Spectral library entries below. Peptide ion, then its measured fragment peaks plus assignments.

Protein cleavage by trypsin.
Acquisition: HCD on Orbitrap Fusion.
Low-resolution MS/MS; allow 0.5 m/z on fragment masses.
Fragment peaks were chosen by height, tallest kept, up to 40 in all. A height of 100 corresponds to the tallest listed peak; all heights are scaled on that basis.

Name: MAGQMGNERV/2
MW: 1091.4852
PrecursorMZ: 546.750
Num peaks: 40
129.09 9
130.06 20
169.12 5
175.04 72 a2
176.11 5
186.06 18 b2-NH3
203.08 48 b2
204.12 4
257.14 12 y2-NH3
260.08 10 b3
274.19 9 y2
277.14 19
360.14 4 a4
388.07 16 b4
403.21 7 y3
408.26 14 y7-H2O++
426.16 7
443.16 7
475.17 5
486.28 6
517.23 9 y4
538.32 6
574.26 82 y5
575.22 20 y5 iso1
606.27 5
688.28 4 y6-NH3
705.27 88 y6
706.26 23 y6 iso1
791.29 5 a8
833.33 14 y7
834.28 7 y7 iso1
873.34 14 y8-NH3
874.37 5 y8-NH3 iso1
890.34 100 y8
891.32 40 y8 iso1
944.39 4 y9-NH3
945.31 3 y9-NH3 iso1
961.39 41 y9
962.41 18 y9 iso1
971.39 3
Confidence in the match: secure